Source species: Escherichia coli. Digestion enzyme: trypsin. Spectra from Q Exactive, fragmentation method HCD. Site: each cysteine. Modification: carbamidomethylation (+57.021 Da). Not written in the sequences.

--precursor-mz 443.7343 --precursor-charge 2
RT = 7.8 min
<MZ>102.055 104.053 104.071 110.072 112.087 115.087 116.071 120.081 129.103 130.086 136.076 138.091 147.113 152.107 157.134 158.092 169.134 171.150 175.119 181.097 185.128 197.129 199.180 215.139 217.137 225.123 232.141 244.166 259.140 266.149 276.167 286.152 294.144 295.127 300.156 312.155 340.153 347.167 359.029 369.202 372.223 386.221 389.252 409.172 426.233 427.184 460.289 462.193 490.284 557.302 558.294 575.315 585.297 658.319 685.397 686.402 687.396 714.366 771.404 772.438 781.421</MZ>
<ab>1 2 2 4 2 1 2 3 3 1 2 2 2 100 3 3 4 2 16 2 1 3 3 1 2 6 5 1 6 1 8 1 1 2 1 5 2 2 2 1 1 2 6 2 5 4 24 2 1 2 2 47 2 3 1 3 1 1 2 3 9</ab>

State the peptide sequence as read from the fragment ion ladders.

Given a precursor m/z of 443.7343 and a charge of 2+, the neutral mass equals 885.454 Da.

y-ion series, C-terminus onward, starting at 19.018 (water plus a proton):
y1 175.119: +156.101 = R
y2 276.167: +101.048 = T
y3 389.252: +113.085 = L/I
y4 460.289: +71.037 = A
y5 575.315: +115.026 = D
Remaining mass between the last y ion and MH+: 311.15 = a stretch of undetermined residues

b series, N-terminal residue first, counted from a proton (1.007):
b? 312.155: +311.148 = a stretch of undetermined residues
b? 427.184: +115.029 = D

Result: [311.148 Da]DALTR, incomplete where a mass is shown. L stands for leucine or isoleucine, which have the same mass.

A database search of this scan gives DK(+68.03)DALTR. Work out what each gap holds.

DK(+68.03) accounts for the 311.148 gap (calc. 311.148).
The peptide's calculated mass is 885.456 Da.

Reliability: 99%
Matched peaks: 112.087: immonium R-17 | 158.092: y1-17 | 175.119: y1 | 259.140: y2-17 | 276.167: y2 | 294.144: b2-18 | 295.127: b2-17 | 300.156: int(DAL) | 312.155: b2 | 372.223: y3-17 | 386.221: y6(2+) | 389.252: y3 | 409.172: b3-18 | 427.184: b3 | 460.289: y4 | 557.302: y5-18 | 558.294: y5-17 | 575.315: y5